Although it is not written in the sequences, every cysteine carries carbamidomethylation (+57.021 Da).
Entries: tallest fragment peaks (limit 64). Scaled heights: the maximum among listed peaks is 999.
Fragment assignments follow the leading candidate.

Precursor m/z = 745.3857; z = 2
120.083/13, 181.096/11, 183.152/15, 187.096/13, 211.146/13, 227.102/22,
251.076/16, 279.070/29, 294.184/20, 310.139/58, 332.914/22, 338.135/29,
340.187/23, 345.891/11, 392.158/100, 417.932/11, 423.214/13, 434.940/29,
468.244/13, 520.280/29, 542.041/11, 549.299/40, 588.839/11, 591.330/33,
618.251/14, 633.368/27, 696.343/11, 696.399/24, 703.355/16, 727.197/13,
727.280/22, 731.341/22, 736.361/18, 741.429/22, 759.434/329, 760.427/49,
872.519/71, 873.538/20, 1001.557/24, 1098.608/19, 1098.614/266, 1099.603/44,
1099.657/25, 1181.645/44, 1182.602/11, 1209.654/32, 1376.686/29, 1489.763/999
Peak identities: y5 549.299, y7 +PL 759.434, y8 +I 872.519, y9 +E 1001.557, y10 +P 1098.614, y12 +PT(ph) 1376.686, b2 +IP 211.146, b3 +T(ph) 392.158, b5 +PE 618.251, b6 +I 731.341, y7-H2O 741.429, y11-H3PO4 1181.645, y11-H3PO4^2 591.330, b3-H3PO4 294.184, b5-H3PO4 520.280, b6-H3PO4 633.368, a2 183.152, precursor-H3PO4^2 696.399, precursor 1489.763, int(PE) 227.102, int(PEI) 340.187
Call: IPT(ph)PEIPLSSTVR [99%]
Modified residues: phosphorylation on T3 | Bond coverage: 7 of 12 | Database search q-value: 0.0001 | Observed mass: 1488.757 Da

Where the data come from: Experimental condition: organism: Physcomitrella patens. The digesting enzyme was trypsin. MS used: TripleTOF 5600.